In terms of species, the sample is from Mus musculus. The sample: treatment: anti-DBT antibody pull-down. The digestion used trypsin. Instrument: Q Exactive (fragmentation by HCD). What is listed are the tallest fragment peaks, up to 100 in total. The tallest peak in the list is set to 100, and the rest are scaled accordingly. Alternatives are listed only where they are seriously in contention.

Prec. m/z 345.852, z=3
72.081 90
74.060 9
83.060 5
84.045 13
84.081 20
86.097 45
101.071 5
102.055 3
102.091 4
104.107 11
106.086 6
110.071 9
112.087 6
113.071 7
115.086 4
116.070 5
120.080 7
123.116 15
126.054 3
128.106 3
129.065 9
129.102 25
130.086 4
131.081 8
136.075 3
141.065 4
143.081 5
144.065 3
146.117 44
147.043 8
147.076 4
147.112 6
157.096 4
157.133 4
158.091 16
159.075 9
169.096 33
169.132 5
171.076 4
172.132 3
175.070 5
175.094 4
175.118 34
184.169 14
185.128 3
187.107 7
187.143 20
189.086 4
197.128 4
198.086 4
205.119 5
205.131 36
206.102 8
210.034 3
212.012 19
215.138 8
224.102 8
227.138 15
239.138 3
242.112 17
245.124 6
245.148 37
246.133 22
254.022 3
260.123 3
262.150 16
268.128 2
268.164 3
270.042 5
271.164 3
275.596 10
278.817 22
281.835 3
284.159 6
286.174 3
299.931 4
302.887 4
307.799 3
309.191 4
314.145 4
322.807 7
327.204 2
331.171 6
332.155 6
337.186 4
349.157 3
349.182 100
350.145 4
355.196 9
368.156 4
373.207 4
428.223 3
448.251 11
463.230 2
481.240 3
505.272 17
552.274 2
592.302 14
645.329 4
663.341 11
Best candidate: ASTLASGVSSR (confidence 99%)
Mods: none; Calculated mass: 1034.5356 Da; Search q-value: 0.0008; Residues the ladder does not order: A1-S2
Assignments: imm. V at 72.081, imm. T at 74.060, imm. L/I at 86.097, imm. R-NH3 at 112.087, int GV-CO at 129.102, a2 at 131.081, b2-H2O at 141.065, int SS-CO at 147.076, int GV at 157.096, int LA-CO at 157.133, y1-NH3 at 158.091, b2 at 159.075, int VS-H2O at 169.096, int ST-H2O at 171.076, int SS at 175.070, y3(2+) at 175.094, y1 at 175.118, int LA at 185.128, int VS at 187.107, int TL-CO at 187.143, int ST at 189.086, int TL-H2O at 197.128, int TL at 215.138, b3-H2O at 242.112, y2-NH3 at 245.124, b3 at 260.123, y2 at 262.150, int TLA-H2O at 268.164, int TLA at 286.174, y3-H2O at 331.171, y3-NH3 at 332.155, y3 at 349.182, b4-H2O at 355.196, b4 at 373.207, y4 at 448.251, y5 at 505.272, y6 at 592.302, y7-H2O at 645.329, y7 at 663.341